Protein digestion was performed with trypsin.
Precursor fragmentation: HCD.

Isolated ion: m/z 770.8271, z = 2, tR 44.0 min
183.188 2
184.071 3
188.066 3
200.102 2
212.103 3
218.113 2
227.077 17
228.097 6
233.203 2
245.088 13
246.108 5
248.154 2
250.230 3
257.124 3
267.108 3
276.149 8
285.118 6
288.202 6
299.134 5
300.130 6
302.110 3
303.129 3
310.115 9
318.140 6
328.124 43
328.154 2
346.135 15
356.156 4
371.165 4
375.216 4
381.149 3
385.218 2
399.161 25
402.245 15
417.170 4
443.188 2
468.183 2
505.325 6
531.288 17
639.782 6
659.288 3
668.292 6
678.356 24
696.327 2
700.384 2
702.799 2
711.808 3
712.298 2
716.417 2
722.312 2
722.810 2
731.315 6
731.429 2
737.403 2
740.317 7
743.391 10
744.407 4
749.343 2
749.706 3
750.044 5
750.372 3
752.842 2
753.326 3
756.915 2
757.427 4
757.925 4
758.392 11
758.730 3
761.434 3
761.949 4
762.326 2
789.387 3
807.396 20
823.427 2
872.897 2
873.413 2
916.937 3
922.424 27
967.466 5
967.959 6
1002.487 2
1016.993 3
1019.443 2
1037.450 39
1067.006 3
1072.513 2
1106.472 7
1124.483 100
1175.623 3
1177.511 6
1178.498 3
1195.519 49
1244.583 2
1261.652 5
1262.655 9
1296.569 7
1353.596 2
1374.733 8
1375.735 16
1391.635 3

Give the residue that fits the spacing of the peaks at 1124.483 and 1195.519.
The spacing of 71.036 matches alanine (A), whose residue mass is 71.037.

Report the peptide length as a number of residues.
Residue count: 14.

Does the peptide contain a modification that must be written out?
Yes, as follows: carbamylation on the N-terminus.

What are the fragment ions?
m/z 188.066: b2
m/z 227.077: b3-H2O
m/z 228.097: internal SGT-H2O
m/z 245.088: b3
m/z 246.108: internal SGT
m/z 288.202: y2
m/z 318.140: a4
m/z 328.124: b4-H2O
m/z 346.135: b4
m/z 385.218: y3-NH3
m/z 399.161: b5-H2O
m/z 402.245: y3
m/z 417.170: b5
m/z 531.288: y4
m/z 639.782: y11-H2O^2
m/z 668.292: y12-H2O^2
m/z 678.356: y5
m/z 711.808: y13-H2O^2
m/z 712.298: y13-NH3^2
m/z 789.387: y6-H2O
m/z 807.396: y6
m/z 922.424: y7
m/z 1019.443: y8-H2O
m/z 1037.450: y8
m/z 1106.472: y9-H2O
m/z 1124.483: y9
m/z 1177.511: y10-H2O
m/z 1178.498: y10-NH3
m/z 1195.519: y10
m/z 1296.569: y11
m/z 1353.596: y12

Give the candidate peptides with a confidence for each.
(carb)-GSGTASDDEFENLR
Match confidence: confident, 99%

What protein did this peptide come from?
E3 ubiquitin-protein ligase HUWE1 (HUWE1, Q7Z6Z7), residues 1902 to 1915.